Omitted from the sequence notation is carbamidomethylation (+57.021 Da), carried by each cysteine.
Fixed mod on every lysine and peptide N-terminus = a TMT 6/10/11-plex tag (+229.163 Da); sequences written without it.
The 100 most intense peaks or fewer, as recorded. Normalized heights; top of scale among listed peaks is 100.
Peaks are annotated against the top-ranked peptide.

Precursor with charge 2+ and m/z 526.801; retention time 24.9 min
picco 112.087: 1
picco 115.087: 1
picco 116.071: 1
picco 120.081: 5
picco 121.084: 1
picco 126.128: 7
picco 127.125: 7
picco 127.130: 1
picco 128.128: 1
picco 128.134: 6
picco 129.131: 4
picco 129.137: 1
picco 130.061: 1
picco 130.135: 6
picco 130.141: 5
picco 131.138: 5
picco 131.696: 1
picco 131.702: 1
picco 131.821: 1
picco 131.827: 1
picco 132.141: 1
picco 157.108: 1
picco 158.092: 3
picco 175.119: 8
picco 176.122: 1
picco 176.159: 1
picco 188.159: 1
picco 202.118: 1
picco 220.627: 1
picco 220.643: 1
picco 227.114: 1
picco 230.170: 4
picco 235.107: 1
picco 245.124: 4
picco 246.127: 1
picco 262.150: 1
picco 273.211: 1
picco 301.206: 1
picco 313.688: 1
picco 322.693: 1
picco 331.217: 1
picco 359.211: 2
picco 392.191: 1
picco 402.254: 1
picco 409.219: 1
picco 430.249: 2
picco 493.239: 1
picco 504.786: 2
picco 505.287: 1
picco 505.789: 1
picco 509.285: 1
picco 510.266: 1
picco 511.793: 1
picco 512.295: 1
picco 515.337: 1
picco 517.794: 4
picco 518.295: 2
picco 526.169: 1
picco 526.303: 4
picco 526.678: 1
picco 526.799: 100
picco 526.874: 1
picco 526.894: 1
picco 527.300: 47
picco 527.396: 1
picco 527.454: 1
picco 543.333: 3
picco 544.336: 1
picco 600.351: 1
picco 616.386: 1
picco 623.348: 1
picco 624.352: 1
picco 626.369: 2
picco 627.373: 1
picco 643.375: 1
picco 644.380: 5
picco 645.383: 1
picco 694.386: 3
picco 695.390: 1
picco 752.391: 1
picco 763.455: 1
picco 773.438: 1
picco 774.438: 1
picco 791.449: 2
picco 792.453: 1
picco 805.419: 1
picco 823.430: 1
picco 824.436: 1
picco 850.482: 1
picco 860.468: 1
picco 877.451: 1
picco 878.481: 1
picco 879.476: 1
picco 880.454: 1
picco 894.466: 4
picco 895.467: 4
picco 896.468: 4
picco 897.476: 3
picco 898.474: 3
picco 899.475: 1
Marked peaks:
175.119: y1
262.150: y2
409.219: y3
510.266: y4
623.348: y5
694.386: y6
359.211: b1
430.249: b2
543.333: b3
644.380: b4
791.449: b5
878.481: b6
157.108: y1-18
158.092: y1-17
245.124: y2-17
392.191: y3-17
493.239: y4-17
626.369: b4-18
773.438: b5-18
860.468: b6-18
331.217: a1
402.254: a2
515.337: a3
616.386: a4
763.455: a5
850.482: a6
517.794: precursor-18^2+
526.799: precursor^2+
235.107: int(FS)
112.087: Imm-R-17
120.081: Imm-F
230.170: whole tag
126.128: reporter ion
127.125: reporter ion
127.130: reporter ion
128.128: reporter ion
128.134: reporter ion
129.131: reporter ion
129.137: reporter ion
130.135: reporter ion
130.141: reporter ion
131.138: reporter ion
121.084: Imm-F iso1
176.122: y1 iso1
246.127: y2-17 iso1
518.295: precursor-18^2+ iso1
527.300: precursor^2+ iso1
544.336: b3 iso1
624.352: y5 iso1
627.373: b4-18 iso1
645.383: b4 iso1
695.390: y6 iso1
774.438: b5-18 iso1
792.453: b5 iso1
Suggested sequence: EALTFSR
Reliability: secure
Alternatives: n/a
Elemental formula: C44[13C]4H78N11[15N]O14; Theoretical neutral mass: 1051.5865 Da; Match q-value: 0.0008; Organism: Oceanidesulfovibrio marinus; Precursor neutral mass: 1051.587 Da; Order taken from the database: none

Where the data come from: Organism(s): Oceanidesulfovibrio marinus. Conditions of this sample: run type: fraction series; strain: CS1; material: cells. Digestion of the proteins employed trypsin. Mass spectrometer: Q Exactive Plus. Fragmentation method: HCD.